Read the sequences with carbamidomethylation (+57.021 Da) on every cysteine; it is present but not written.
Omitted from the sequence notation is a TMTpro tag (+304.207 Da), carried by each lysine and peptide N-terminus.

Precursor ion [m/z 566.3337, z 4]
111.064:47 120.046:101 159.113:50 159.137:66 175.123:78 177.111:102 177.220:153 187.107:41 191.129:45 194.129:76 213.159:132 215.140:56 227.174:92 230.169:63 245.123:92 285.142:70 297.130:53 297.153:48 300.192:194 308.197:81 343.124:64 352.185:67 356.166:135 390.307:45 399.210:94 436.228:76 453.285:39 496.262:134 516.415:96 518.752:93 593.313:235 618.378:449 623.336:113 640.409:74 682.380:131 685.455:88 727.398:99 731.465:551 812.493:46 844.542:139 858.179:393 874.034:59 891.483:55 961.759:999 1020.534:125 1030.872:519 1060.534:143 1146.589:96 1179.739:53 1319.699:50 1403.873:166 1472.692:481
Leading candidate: LAELLVSVLEQGLPPSHR
Match confidence: confident, 99%
Modified residues: only the fixed ones
Molecular formula: C96[13C]7H173N25[15N]2O29
Mass error: -0.5 ppm
Intensity explained: 28%
Bonds covered: 9 of 17
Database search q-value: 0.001
Protein match: Chaperone Ric-8A (RIC8A, Q9NPQ8)
Residues: 46-63
Species: Homo sapiens
Observed mass: 2261.306 Da
Order taken from the database: L1-E3, S7-L9, Q11-L13, S16-R18
Explained peaks: 300.192 -> internal-LVS | 308.197 -> internal-LPP | 390.307 -> a1 | 399.210 -> y3 | 496.262 -> y4 | 593.313 -> y5 | 618.378 -> b3 | 731.465 -> b4 | 844.542 -> b5 | 891.483 -> y8 | 1020.534 -> y9 | 1319.699 -> y12

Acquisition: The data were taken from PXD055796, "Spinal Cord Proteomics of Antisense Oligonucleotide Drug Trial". The specimen is from Homo sapiens. Enzymatic digestion was performed using trypsin. Spectra were acquired by HCD fragmentation; the instrument was Orbitrap Astral.